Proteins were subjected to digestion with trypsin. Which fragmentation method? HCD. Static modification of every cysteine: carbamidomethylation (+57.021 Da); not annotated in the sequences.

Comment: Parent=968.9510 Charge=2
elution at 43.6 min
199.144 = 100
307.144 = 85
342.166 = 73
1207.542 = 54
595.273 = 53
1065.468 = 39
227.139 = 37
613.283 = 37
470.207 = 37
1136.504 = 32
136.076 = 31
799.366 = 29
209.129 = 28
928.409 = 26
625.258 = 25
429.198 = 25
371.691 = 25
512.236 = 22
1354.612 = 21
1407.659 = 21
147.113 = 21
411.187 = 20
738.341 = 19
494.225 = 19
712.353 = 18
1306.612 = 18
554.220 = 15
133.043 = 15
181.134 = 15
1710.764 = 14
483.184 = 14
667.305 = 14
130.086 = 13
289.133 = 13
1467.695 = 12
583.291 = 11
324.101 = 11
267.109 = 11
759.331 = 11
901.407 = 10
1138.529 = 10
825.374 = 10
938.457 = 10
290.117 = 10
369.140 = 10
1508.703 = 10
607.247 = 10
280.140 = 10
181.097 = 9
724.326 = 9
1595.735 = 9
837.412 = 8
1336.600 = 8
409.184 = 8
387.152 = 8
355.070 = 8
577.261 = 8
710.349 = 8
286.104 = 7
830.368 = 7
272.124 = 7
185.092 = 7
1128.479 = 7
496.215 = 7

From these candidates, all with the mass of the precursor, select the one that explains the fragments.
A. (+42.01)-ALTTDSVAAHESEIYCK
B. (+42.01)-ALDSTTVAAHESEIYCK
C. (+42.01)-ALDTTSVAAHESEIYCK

Answer: B

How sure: confident, 99%
Annotated peaks:
- 130.086: y1-NH3
- 133.043: Imm-C(cam)
- 136.076: Imm-Y
- 147.113: y1
- 199.144: a2
- 209.129: b2-H2O
- 227.139: b2
- 267.109: int(HE)
- 280.140: int(AAH)
- 289.133: y2-H2O
- 290.117: y2-NH3
- 307.144: y2
- 324.101: int(YC)
- 342.166: b3
- 409.184: int(AAHE)
- 411.187: b4-H2O
- 429.198: b4
- 470.207: y3
- 483.184: int(HESE)
- 512.236: b5-H2O
- 583.291: y4
- 595.273: y10-H2O²⁺
- 613.283: b12²⁺
- 712.353: b7-H2O
- 799.366: y6
- 928.409: y7
- 1065.468: y8
- 1136.504: y9
- 1138.529: b11
- 1207.542: y10
- 1306.612: y11
- 1336.600: b13-H2O
- 1354.612: b13
- 1407.659: y12
- 1467.695: b14
- 1508.703: y13
- 1595.735: y14
- 1710.764: y15